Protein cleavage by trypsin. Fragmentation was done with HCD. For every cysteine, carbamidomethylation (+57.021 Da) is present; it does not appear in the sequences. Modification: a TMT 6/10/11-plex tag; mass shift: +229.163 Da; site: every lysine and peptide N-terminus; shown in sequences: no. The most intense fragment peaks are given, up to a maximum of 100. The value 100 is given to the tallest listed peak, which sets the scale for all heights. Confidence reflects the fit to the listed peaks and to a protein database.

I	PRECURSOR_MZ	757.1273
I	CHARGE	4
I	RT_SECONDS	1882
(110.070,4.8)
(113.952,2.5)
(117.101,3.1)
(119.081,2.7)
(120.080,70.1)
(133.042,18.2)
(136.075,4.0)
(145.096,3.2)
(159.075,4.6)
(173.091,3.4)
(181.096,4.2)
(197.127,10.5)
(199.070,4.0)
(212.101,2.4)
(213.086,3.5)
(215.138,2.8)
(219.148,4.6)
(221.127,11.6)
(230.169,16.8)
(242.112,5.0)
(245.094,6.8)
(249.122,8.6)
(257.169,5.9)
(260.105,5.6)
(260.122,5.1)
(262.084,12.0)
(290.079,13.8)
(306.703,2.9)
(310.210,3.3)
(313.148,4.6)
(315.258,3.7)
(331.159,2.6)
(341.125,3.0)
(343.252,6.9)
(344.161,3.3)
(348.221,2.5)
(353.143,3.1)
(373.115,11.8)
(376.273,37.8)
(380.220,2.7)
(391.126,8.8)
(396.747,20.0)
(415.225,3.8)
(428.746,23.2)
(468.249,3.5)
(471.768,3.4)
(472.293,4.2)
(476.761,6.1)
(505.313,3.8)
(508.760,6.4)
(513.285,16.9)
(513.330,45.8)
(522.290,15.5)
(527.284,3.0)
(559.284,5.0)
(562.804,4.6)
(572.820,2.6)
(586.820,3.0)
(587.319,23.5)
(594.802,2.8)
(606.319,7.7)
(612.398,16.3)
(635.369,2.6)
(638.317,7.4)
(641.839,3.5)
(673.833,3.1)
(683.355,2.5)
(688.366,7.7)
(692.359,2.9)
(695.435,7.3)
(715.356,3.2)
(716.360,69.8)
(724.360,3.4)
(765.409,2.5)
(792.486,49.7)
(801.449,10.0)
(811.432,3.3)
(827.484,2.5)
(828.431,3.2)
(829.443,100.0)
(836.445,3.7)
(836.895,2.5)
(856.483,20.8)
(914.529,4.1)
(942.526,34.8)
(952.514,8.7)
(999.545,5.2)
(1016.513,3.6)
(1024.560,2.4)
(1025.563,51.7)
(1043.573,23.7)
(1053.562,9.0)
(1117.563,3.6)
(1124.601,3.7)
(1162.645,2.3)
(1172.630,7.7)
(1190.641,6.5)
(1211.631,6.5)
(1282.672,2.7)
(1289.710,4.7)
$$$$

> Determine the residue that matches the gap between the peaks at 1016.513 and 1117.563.
The gap comes to 101.050. The residue that fits is threonine (T), residue mass 101.048.

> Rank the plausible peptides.
IEDELITFVCETASATCPM[Oxidation]VHK [0.99]

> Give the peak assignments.
H immonium (110.070), F immonium (120.080), C(cam) immonium (133.042), internal-TA-CO (145.096), internal-AS (159.075), internal-TA (173.091), internal-IT-H2O (197.127), internal-IT (215.138), internal-TF-CO (221.127), cleaved tag (230.169), internal-TAS-H2O (242.112), internal-PM[Oxidation] (245.094), internal-TF (249.122), y2++ (257.169), internal-VC (260.105), internal-TAS (260.122), internal-TC (262.084), internal-CE (290.079), y3++ (306.703), a1 (315.258), internal-TASA (331.159), b1 (343.252), internal-PM[Oxidation]V (344.161), y4-CH4SO++ (348.221), internal-CET-H2O (373.115), y1 (376.273), y4++ (380.220), internal-CET (391.126), y5-CH4SO++ (396.747), y5++ (428.746), b2 (472.293), y6-CH4SO++ (476.761), y6++ (508.760), y2 (513.330), y7-CH4SO++ (527.284), y7++ (559.284), y8-CH4SO++ (562.804), b3 (587.319), y8++ (594.802), y9-CH4SO++ (606.319), y3 (612.398), y9++ (638.317), y10-CH4SO++ (641.839), y10++ (673.833), a4 (688.366), y11-CH4SO++ (692.359), y4-CH4SO (695.435), y11-H2O++ (715.356), b4 (716.360), y11++ (724.360), y5-CH4SO (792.486), a5 (801.449), b5-H2O (811.432), b5 (829.443), y5 (856.483), a6 (914.529), b6 (942.526), y6-CH4SO (952.514), y6 (1016.513), b7-H2O (1025.563), b7 (1043.573), y7-CH4SO (1053.562), y7 (1117.563), y8-CH4SO (1124.601), a8 (1162.645), b8-H2O (1172.630), b8 (1190.641), y9-CH4SO (1211.631), y10-CH4SO (1282.672), b9 (1289.710)